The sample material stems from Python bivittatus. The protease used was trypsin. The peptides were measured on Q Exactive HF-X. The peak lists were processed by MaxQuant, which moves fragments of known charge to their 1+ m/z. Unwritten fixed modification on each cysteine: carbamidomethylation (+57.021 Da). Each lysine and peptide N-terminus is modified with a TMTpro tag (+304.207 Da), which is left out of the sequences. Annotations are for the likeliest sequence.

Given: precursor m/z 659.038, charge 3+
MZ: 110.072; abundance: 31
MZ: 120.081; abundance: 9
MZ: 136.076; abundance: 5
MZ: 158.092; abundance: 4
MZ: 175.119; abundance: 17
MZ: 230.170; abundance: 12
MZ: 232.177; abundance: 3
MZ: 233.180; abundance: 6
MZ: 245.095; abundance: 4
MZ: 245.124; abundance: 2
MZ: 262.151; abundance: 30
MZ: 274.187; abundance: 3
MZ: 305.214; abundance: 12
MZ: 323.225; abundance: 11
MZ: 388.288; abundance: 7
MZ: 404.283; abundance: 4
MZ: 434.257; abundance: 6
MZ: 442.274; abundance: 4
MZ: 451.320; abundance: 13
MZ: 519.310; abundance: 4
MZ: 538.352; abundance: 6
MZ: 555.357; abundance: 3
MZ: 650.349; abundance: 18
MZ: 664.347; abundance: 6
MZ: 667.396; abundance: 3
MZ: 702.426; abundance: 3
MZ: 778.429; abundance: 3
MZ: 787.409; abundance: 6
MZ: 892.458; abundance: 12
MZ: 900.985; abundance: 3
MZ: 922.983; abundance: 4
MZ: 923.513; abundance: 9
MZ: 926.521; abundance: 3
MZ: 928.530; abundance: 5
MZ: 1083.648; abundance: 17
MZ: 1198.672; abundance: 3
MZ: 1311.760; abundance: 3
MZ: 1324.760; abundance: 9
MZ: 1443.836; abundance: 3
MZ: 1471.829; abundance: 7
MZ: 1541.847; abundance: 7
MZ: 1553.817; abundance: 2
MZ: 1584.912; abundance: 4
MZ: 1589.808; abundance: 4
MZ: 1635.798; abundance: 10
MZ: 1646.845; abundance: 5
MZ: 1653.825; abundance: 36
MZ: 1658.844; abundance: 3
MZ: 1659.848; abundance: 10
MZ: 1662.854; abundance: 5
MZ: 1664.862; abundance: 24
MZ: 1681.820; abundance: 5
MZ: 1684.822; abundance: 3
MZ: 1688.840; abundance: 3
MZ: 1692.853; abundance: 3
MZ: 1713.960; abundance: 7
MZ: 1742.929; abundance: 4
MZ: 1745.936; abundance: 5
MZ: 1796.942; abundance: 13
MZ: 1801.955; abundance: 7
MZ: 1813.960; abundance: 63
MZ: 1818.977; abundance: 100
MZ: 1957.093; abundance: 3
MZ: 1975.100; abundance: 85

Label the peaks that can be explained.
y1	175.119
y2	262.151
y6	1083.648
y7	1198.672
y8	1311.760
y10	1541.847
b1	434.257
b3	664.347
b5	892.458
b6	1324.760
b7	1471.829
b8	1584.912
b9	1713.960
y1-NH3	158.092
y2-NH3	245.124
a7	1443.836
precursor	1975.100
imm(F)	120.081
whole tag	305.214

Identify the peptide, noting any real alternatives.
{"ETELDKFLESR": "99%"}

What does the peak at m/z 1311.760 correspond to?
Ion: y8. m/z: 1311.760. Corresponds to the last 8 residues (LDKFLESR), charge 1+.

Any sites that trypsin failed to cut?
Total missed: 1 (after K6).

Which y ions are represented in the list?
y1, y2, y6, y7, y8 and y10.

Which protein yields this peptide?
Protein phosphatase 1A (PPM1A, A0A9F2NIV1), residues 305 to 315.